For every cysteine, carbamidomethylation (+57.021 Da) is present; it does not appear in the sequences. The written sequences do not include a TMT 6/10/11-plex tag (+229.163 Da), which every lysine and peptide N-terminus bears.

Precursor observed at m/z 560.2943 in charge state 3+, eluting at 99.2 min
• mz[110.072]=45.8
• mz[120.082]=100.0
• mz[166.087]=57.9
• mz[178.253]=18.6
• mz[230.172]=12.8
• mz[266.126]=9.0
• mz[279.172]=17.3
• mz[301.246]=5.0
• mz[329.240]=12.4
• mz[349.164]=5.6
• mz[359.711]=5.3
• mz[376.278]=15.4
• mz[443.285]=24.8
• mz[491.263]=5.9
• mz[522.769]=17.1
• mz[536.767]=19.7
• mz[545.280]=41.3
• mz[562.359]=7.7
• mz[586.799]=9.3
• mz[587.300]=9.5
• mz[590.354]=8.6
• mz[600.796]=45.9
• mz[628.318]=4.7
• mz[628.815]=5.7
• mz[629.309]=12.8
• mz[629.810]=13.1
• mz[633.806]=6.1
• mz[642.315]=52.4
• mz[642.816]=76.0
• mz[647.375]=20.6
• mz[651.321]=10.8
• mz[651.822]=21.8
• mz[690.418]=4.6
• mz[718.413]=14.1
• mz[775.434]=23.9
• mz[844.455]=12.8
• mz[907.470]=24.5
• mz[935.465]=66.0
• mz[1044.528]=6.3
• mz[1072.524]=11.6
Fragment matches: 110.072 = immonium H, 120.082 = immonium F, 166.087 = y1+, 230.172 = intact tag, 266.126 = internal HQ, 279.172 = y2+, 301.246 = a1+, 329.240 = b1+, 443.285 = b2+, 536.767 = b8++, 562.359 = a3+, 590.354 = b3+, 600.796 = b9++, 642.315 = b10-H2O++, 642.816 = b10-H2O++ isotope, 647.375 = b4+, 651.321 = b10++, 690.418 = a5+, 718.413 = b5+, 775.434 = b6+, 907.470 = a7+, 935.465 = b7+, 1044.528 = a8+, 1072.524 = b8+
First choice: VNFGAGCHQTVLF
Reliability: 99%
Chemical formula: C73[13C]4H116N19[15N]O20S
Monoisotopic mass: 1677.8500 Da
Backbone bonds with an ion: 12 of 12
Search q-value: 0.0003
Specificity: one end was not made by the enzyme

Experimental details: Material from Desulfitobacterium hafniense DCB-2 was analysed. Digestion was done with trypsin. Which instrument and fragmentation? Orbitrap Fusion Lumos and HCD.